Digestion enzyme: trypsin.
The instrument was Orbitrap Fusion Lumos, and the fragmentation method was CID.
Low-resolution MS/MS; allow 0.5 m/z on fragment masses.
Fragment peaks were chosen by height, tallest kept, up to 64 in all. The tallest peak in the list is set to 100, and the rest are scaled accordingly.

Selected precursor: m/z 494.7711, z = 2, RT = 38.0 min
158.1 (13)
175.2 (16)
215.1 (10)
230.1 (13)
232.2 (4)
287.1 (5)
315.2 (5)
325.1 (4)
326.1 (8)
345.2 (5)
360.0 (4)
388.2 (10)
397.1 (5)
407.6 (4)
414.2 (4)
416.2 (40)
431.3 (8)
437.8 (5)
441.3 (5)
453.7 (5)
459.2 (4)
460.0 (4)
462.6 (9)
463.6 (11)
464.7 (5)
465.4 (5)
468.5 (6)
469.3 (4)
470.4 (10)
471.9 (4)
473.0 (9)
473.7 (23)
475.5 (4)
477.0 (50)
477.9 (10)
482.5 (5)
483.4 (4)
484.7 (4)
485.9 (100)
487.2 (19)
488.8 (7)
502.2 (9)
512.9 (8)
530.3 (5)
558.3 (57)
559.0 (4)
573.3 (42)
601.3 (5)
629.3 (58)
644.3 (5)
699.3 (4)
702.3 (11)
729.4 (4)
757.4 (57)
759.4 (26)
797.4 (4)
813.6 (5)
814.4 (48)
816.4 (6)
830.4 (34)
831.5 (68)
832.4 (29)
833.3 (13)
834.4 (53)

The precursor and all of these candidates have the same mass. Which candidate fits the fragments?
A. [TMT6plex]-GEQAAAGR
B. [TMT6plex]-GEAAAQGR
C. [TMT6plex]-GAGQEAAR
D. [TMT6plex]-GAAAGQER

[TMT6plex]-GEAAAQGR (B).

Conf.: 99%
Assigned peaks: y1-NH3 at 158.1, y1 at 175.2, y2-NH3 at 215.1, y2 at 232.2, y3 at 360.0, a2 at 388.2, y4-NH3 at 414.2, b2 at 416.2, y4 at 431.3, a3 at 459.2, parent-H2O++ at 485.9, b3 at 487.2, y5 at 502.2, a4 at 530.3, b4 at 558.3, y6 at 573.3, b5 at 629.3, y7 at 702.3, a6 at 729.4, b6 at 757.4, b7-NH3 at 797.4, b7 at 814.4